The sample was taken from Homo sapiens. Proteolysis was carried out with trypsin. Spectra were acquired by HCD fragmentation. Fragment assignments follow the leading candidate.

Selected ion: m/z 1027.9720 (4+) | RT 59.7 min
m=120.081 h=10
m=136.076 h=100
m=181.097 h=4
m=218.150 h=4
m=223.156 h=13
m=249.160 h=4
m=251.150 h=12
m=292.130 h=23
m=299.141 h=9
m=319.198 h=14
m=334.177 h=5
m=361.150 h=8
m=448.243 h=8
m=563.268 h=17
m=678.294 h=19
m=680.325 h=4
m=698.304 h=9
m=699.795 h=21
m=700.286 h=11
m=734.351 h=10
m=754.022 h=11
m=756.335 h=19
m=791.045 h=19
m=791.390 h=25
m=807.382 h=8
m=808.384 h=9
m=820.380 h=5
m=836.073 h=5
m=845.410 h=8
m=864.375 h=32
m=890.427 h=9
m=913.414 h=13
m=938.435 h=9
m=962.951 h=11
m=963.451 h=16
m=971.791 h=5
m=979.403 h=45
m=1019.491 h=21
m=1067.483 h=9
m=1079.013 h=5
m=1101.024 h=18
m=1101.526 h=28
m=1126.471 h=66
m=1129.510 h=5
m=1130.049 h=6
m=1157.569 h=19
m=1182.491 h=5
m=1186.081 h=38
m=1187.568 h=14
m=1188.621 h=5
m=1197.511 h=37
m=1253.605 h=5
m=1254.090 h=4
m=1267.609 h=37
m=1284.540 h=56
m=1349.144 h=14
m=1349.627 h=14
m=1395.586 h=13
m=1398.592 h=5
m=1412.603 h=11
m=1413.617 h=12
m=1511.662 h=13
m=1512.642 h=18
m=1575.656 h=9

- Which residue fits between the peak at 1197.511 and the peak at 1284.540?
  gap=87.029; residue=serine (S); residue mass=87.032

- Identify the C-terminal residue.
  Residue: lysine (K).

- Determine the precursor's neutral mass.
  Multiplying (m/z − 1.00728) by 4 gives a neutral mass of 4107.859 Da.

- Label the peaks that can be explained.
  [(136.076, "immonium Y"), (1126.471, "y9"), (1284.540, "y11"), (979.403, "y8"), (1186.081, "b20^2"), (1197.511, "y10"), (1267.609, "b21^2"), (864.375, "y7"), (1101.526, "b18^2 M+1"), (292.130, "internal QY"), (699.795, "b11^2"), (1019.491, "b17^2"), (678.294, "y6"), (756.335, "b12^2"), (791.045, "b20^3"), (1157.569, "b19^2"), (1101.024, "b18^2"), (563.268, "y5"), (963.451, "b16^2 M+1"), (319.198, "y3"), (1349.144, "b22^2"), (223.156, "a2"), (1511.662, "b12"), (913.414, "b15^2"), (1395.586, "y12-NH3"), (251.150, "b2"), (1413.617, "y12 M+1"), (962.951, "b16^2"), (1412.603, "y12"), (120.081, "immonium F"), (734.351, "b18^3"), (1067.483, "b8"), (938.435, "b7"), (1575.656, "y13"), (808.384, "b6 M+1"), (845.410, "b21^3"), (807.382, "b6"), (448.243, "y4"), (820.380, "b13^2"), (334.177, "internal YLG"), (1182.491, "b9"), (1398.592, "b11"), (218.150, "y2")]

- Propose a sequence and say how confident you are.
  HIQQYHMEDSEIKGEVLYLGYYQSAFDWDDETAK - 0.99

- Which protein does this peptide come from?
  Protein OS-9 (OS9, Q13438), residues 127 to 160.